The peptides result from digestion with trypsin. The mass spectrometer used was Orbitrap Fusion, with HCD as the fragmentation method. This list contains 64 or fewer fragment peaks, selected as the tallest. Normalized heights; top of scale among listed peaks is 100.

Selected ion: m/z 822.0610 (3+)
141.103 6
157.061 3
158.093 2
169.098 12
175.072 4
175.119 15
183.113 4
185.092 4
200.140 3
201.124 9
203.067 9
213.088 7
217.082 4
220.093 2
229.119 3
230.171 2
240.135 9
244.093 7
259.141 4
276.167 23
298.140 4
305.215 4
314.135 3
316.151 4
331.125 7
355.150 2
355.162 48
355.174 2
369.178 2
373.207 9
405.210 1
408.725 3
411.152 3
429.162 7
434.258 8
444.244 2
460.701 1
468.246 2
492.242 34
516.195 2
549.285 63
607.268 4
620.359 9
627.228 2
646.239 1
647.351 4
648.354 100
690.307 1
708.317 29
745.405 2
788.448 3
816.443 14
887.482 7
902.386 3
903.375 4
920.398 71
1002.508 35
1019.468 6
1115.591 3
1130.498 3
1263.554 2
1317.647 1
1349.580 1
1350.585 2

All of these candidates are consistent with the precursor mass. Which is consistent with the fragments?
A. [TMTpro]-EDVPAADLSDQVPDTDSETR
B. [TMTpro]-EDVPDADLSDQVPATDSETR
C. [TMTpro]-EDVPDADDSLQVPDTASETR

Choice A, [TMTpro]-EDVPAADLSDQVPDTDSETR.

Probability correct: 0.99
Interpreted peaks: PA-28 internal = 141.10, y1-17 = 158.09, PA internal = 169.10, SD-28 internal = 175.07, y1 = 175.12, LS-18 internal = 183.11, PD-28 internal = 185.09, LS internal = 201.12, SD internal = 203.07, PD internal = 213.09, DT internal = 217.08, DL internal = 229.12, PAA internal = 240.14, DQ internal = 244.09, y2-17 = 259.14, y2 = 276.17, DLS-18 internal = 298.14, whole tag = 305.22, PDT internal = 314.14, DLS internal = 316.15, SDQ internal = 331.13, PAAD internal = 355.16, y3 = 405.21, PDTD internal = 429.16, b1 = 434.26, y8^2 = 460.70, PAADL internal = 468.25, y4 = 492.24, PDTDS internal = 516.20, b2 = 549.29, y5 = 607.27, a3 = 620.36, b3 = 648.35, y6-18 = 690.31, y6 = 708.32, b4 = 745.41, a5 = 788.45, b5 = 816.44, b6 = 887.48, y8-18 = 902.39, y8-17 = 903.38, y8 = 920.40, b7 = 1002.51, y9 = 1019.47, b8 = 1115.59, y10-17 = 1130.50, b10 = 1317.65, y12 = 1349.58, y12 M+1 = 1350.59